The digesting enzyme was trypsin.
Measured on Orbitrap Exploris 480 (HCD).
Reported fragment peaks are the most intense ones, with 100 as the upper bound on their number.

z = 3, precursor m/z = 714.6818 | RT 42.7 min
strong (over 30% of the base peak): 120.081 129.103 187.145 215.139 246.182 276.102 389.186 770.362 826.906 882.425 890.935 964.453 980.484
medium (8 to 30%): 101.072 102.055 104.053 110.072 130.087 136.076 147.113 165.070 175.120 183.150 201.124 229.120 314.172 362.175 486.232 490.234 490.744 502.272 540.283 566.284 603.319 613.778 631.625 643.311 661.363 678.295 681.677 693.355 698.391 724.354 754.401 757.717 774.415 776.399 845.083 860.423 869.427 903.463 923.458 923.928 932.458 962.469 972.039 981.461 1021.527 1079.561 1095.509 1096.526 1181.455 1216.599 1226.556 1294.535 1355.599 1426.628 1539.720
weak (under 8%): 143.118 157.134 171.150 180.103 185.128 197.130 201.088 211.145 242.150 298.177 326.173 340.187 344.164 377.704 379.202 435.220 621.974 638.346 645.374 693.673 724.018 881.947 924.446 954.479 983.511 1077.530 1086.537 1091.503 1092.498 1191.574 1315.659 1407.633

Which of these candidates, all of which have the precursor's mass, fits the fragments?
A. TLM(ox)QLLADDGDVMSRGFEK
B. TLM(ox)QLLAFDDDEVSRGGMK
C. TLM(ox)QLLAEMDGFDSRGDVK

Select C (TLM(ox)QLLAEMDGFDSRGDVK).

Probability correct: 99%
Matched peaks:
m/z 101.07: immonium Q
m/z 102.06: immonium E
m/z 104.05: immonium M
m/z 120.08: immonium F
m/z 129.10: y1-H2O
m/z 130.09: y1-NH3
m/z 147.11: y1
m/z 157.13: internal LA-CO
m/z 185.13: internal LA
m/z 187.15: a2
m/z 197.13: b2-H2O
m/z 201.09: internal AE
m/z 215.14: b2
m/z 242.15: internal QL
m/z 246.18: y2
m/z 276.10: internal M(ox)Q
m/z 298.18: b3-CH4SO
m/z 314.17: internal LAE
m/z 344.16: b3-H2O
m/z 362.18: b3
m/z 389.19: internal LM(ox)Q
m/z 490.23: b4
m/z 490.74: y9^2
m/z 502.27: internal LM(ox)QL
m/z 603.32: b5
m/z 613.78: y11^2
m/z 661.36: y6
m/z 678.30: y12^2
m/z 698.39: b6-H2O
m/z 770.36: y14^2
m/z 776.40: y7
m/z 826.91: y15^2
m/z 890.94: y16^2
m/z 923.46: y8
m/z 962.47: y9-H2O
m/z 964.45: y17^2
m/z 980.48: y9
m/z 1095.51: y10
m/z 1226.56: y11
m/z 1355.60: y12
m/z 1426.63: y13
m/z 1539.72: y14